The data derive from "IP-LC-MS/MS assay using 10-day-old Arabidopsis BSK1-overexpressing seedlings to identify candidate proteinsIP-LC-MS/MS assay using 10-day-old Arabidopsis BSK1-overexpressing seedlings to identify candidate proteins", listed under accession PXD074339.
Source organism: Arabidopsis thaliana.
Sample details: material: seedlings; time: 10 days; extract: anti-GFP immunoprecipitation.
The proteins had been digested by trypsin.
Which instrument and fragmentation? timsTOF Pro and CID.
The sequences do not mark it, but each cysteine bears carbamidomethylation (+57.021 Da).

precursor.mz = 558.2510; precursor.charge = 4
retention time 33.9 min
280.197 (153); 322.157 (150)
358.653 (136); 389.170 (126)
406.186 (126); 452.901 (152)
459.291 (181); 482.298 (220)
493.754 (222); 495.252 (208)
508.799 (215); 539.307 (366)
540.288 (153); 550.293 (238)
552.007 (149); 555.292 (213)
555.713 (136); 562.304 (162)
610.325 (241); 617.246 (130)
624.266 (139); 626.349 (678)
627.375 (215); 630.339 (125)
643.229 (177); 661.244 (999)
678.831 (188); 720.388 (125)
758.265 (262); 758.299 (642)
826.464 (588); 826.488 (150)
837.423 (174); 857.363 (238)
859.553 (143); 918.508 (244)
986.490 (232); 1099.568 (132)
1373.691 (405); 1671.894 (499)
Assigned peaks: y4 = 482.30, y5 = 539.31, y6 = 626.35, y8 = 826.46, y9 = 986.49, y9++ = 493.75, y10 = 1099.57, y10++ = 550.29, b5 = 661.24, b6 = 758.30, b7 = 857.36, y12-NH3++ = 678.83, b5-H2O = 643.23
Best candidate: DCRNDPVCNICSISGHVAR (0.90)
Modified residues: only the fixed ones; Molecular formula: C87H144N32O31S3; Calculated mass: 2228.9837 Da; Precursor error: -4.0 ppm; Explained intensity: 49%; Backbone bonds with an ion: 9 of 18; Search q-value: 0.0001; Precursor neutral mass: 2228.975 Da; Order not fixed by the main ion series: D1-D5, C8-N9, S12-I13, H16-R19